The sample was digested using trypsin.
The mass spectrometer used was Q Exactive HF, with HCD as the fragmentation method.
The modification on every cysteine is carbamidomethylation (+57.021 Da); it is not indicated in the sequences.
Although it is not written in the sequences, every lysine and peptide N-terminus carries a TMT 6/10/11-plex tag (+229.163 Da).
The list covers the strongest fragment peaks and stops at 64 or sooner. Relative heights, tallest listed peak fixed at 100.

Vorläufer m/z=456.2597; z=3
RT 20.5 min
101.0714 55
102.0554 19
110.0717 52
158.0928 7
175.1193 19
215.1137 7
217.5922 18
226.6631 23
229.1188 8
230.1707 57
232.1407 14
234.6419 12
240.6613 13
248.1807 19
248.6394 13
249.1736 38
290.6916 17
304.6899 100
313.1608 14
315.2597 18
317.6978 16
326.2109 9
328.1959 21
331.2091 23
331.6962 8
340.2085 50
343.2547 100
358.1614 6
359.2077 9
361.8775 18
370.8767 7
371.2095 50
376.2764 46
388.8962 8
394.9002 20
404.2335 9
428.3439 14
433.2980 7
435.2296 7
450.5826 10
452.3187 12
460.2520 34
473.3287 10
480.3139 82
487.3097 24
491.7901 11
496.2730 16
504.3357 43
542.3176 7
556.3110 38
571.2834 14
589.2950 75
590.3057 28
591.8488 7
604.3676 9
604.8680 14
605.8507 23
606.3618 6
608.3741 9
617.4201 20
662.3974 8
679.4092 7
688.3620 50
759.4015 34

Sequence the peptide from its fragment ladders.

The precursor appears at m/z 456.2597 with charge 3+; its neutral mass is 1365.757 Da.

y ions in order from the C-terminus, measured from water plus a proton (19.018):
y1 175.1193: +156.1015 = R
y2 232.1407: +57.0214 = G
y3 331.2091: +99.0684 = V
y4 460.2520: +129.0429 = E
y5 589.2950: +129.0430 = E
y6 688.3620: +99.0670 = V
y7 759.4015: +71.0395 = A
The last y ion falls 607.36 short of MH+, which corresponds to an open gap

From a start of one proton (1.007), the b ions read from the N-terminal end:
b1 343.2547: +342.2474 = L/I with the terminal +229.16
b2 480.3139: +137.0592 = H
b3 608.3741: +128.0602 = Q
b4 679.4092: +71.0351 = A

For the matched peptide, LHQAVEEVGR, the calculated mass is 1365.757 Da. The mass differences alone cannot distinguish L from I.

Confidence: 0.99
Fragment annotation: y1 175.1193; y2 232.1407; y3 331.2091; y4 460.2520; y5 589.2950; y6 688.3620; y7 759.4015; b1 343.2547; b2 480.3139; b2^2 240.6613; b3 608.3741; b3^2 304.6899; b4 679.4092; b4^2 340.2085; y1-NH3 158.0928; y2-NH3 215.1137; y5-H2O 571.2834; y8-H2O^2 435.2296; b4-NH3^2 331.6962; a1 315.2597; a2 452.3187; prec-NH3^3 450.5826; int. VE 229.1188; int. VEE 358.1614; Imm-Q 101.0714; Imm-E 102.0554; Imm-H 110.0717; whole tag 230.1707